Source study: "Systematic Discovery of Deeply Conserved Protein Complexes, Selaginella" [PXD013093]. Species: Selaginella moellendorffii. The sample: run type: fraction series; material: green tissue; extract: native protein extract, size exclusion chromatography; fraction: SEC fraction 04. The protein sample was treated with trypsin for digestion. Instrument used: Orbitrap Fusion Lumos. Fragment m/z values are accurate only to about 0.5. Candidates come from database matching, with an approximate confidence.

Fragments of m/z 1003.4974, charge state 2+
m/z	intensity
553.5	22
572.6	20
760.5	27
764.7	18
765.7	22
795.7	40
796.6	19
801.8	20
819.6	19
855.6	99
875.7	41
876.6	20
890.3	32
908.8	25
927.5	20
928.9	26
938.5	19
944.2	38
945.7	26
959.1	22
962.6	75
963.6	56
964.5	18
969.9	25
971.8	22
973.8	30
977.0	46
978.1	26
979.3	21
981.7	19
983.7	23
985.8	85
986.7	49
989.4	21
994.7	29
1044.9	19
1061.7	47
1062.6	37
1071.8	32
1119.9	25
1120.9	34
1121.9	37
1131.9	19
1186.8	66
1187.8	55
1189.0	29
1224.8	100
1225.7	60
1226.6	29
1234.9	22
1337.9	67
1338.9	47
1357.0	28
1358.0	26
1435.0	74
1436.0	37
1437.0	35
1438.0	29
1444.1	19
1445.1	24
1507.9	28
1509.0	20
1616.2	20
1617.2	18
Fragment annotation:
760.5 → y6+
875.7 → y7+
962.6 → y8+
1061.7 → y9+
1224.8 → y10+
1337.9 → y11+
1507.9 → y13+
945.7 → b9+
1044.9 → b10+
1131.9 → b11+
553.5 → b6-NH3+
764.7 → b8-H2O+
765.7 → b8-NH3+
994.7 → prec-H2O++
876.6 → y7+ M+1
963.6 → y8+ M+1
1062.6 → y9+ M+1
1225.7 → y10+ M+1
1338.9 → y11+ M+1
1509.0 → y13+ M+1
Candidate: QLASVAVLYVSDYGYSDR
Reliability: 90%
Mods: none; Chemical formula: C90H136N22O30; Monoisotopic mass: 2004.9793 Da; Order not fixed by the main ion series: Q1-V5, A6-V7, Y13-R18